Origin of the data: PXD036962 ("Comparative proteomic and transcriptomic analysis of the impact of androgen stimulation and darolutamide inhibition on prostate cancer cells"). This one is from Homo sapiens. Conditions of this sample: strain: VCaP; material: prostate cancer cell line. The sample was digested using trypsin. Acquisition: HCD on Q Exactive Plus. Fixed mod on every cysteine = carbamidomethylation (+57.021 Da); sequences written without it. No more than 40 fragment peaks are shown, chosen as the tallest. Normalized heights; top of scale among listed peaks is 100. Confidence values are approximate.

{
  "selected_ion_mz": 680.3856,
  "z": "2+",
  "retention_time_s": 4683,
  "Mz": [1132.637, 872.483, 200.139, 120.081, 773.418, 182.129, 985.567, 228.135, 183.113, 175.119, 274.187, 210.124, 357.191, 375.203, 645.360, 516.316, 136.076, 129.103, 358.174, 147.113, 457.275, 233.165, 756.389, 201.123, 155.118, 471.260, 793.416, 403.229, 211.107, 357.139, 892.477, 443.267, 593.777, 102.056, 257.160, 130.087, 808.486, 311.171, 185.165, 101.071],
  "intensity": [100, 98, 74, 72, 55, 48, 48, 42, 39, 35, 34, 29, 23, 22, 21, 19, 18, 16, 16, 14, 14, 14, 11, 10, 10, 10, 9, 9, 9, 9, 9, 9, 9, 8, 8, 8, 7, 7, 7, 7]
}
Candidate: QVFIVQELEVR
Reliability: 99%
Theoretical neutral mass: 1358.7558 Da
Precursor error: +0.6 ppm
Intensity explained: 74%
Cleavages seen: 9 of 10
Protein match: Autophagy-related protein 2 homolog A (ATG2A, Q2TAZ0)
Location: 1519-1529
Organism: Homo sapiens
Residues the ladder does not order: Q1-V2
Annotation:
101.071,a1
102.056,imm(E)
120.081,imm(F)
175.119,y1
200.139,a2
210.124,b2-H2O
211.107,b2-NH3
228.135,b2
257.160,y2-NH3
274.187,y2
357.191,b3-H2O
358.174,b3-NH3
375.203,b3
403.229,y3
471.260,b4-NH3
516.316,y4
645.360,y5
756.389,y6-NH3
773.418,y6
872.483,y7
985.567,y8
1132.637,y9